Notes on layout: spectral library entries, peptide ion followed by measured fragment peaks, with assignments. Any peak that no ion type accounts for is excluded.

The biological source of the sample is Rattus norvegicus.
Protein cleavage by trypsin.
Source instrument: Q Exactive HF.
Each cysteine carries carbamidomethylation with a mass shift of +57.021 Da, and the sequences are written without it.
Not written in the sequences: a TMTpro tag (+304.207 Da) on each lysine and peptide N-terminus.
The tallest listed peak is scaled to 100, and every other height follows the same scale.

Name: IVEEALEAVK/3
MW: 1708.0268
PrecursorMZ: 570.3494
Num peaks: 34
157.133 2 int(AL-CO)
173.092 2 int(EA-CO)
183.076 1 int(EA-H2O)
185.128 2 int(AL)
201.087 3 int(EA)
215.139 2 int(LE-CO)
241.082 2 int(EE-H2O)
243.134 8 int(LE)
259.092 4 int(EE)
305.214 3 intact tag
314.171 3 int(EAL)
358.160 1 int(VEE)
390.303 3 a1
418.298 13 b1
451.319 53 y1
517.366 17 b2
550.388 34 y2
618.414 1 a3
621.425 26 y3
646.409 31 b3
732.457 4 y4-H2O
747.457 3 a4
750.468 15 y4
757.440 1 b4-H2O
775.451 73 b4
818.493 5 a5
828.478 4 b5-H2O
846.488 100 b5
863.552 2 y5
931.578 1 a6
941.563 1 b6-H2O
959.573 12 b6
1088.615 4 b7
1159.651 2 b8
Match probability: 99%

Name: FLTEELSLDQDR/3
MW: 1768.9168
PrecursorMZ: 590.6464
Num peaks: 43
120.081 19 immonium F
158.092 3 y1-NH3
173.128 11 int(LS-CO)
175.119 25 y1
197.128 4 int(LT-H2O)
201.123 7 int(LS)
203.103 3 int(TE-CO)
213.087 4 int(TE-H2O)
215.139 4 int(LT)
231.097 7 int(TE)
241.082 6 int(EE-H2O)
244.093 4 int(DQ)
259.092 7 int(EE)
273.119 4 y2-NH3
290.146 4 y2
305.214 6 intact tag
401.178 5 y3-NH3
418.204 34 y3
424.288 7 a1
452.283 46 b1
516.204 4 y4-NH3
533.231 40 y4
537.372 4 a2
565.367 42 b2
638.420 3 a3
646.315 34 y5
648.404 41 b3-H2O
666.414 32 b3
715.337 4 y6-H2O
716.320 3 y6-NH3
733.347 100 y6
767.462 7 a4
777.446 15 b4-H2O
795.457 58 b4
846.431 33 y7
896.504 10 a5
906.489 5 b5-H2O
924.499 59 b5
957.462 7 y8-H2O
975.473 14 y8
1086.506 3 y9-H2O
1104.517 6 y9
1106.607 6 b7-H2O
Match probability: 99%

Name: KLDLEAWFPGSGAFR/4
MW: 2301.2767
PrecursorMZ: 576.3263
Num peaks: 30
120.081 58 immonium F
155.081 5 int(PG)
158.092 2 y1-NH3
159.092 42 immonium W
175.119 7 y1
242.113 2 int(PGS)
299.135 1 int(PGSG)
305.160 4 y2-NH3
305.214 2 intact tag
370.172 3 int(PGSGA)
450.246 4 y4
537.278 9 y5
594.299 31 y6
673.341 5 y7-H2O
674.325 4 y7-NH3
691.352 100 y7
737.516 4 b1
838.420 9 y8
850.601 2 b2
965.627 37 b3
1024.499 1 y9
1050.716 1 a4
1078.711 17 b4
1179.758 11 a5
1207.754 81 b5
1250.796 11 a6
1260.780 1 b6-H2O
1278.791 76 b6
1436.875 14 a7
1464.870 6 b7
Match probability: 99%

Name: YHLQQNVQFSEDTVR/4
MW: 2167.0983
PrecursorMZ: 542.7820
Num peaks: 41
110.071 12 immonium H
120.081 50 immonium F
158.092 3 y1-NH3
175.119 17 y1
189.087 4 int(SE-CO)
199.071 3 int(SE-H2O)
217.082 5 int(SE)
242.150 3 int(LQ)
243.109 3 int(QN)
257.124 3 int(QQ)
257.161 3 y2-NH3
305.214 4 intact tag
375.235 23 y3
440.283 33 a1
479.259 3 b5-NH3(2+)
490.262 27 y4
577.341 13 a2
601.294 5 y5-H2O
605.336 63 b2
619.304 26 y5
688.324 4 y6-H2O
690.426 3 a3
706.336 62 y6
718.420 39 b3
818.484 5 a4
835.391 7 y7-H2O
846.479 42 b4
853.404 69 y7
946.544 7 a5
963.453 6 y8-H2O
964.437 15 y8-NH3
974.537 49 b5
981.463 15 y8
1060.585 19 a6
1071.554 13 b6-NH3
1088.580 100 b6
1159.653 15 a7
1170.622 5 b7-NH3
1187.648 47 b7
1298.681 6 b8-NH3
1315.708 15 b8
Match probability: 99%

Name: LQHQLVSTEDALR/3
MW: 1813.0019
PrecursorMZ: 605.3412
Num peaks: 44
110.071 89 immonium H
158.092 4 y1-NH3
175.119 21 y1
214.155 5 int(QL-CO)
242.150 3 int(QL)
266.125 9 int(QH)
271.177 3 y2-NH3
288.203 2 y2
305.214 4 intact tag
359.240 32 y3
390.303 6 a1
418.298 29 b1
433.157 3 int(STED)
457.241 2 y4-NH3
474.267 10 y4
518.362 7 a2
546.357 100 b2
603.309 5 y5
655.421 22 a3
666.388 4 b3-NH3
683.416 82 b3
704.357 15 y6
773.376 3 y7-H2O
774.363 2 y7-NH3
783.480 20 a4
791.389 83 y7
794.447 5 b4-NH3
811.474 99 b4
872.442 5 y8-H2O
890.457 80 y8
896.564 5 a5
907.532 3 b5-NH3
924.558 20 b5
985.530 2 y9-H2O
986.520 2 y9-NH3
1003.541 75 y9
1006.599 2 b6-NH3
1023.626 4 b6
1113.589 5 y10-H2O
1114.575 14 y10-NH3
1131.600 24 y10
1268.659 9 y11
1438.754 3 b10-NH3
1455.778 2 b10
Match probability: 99%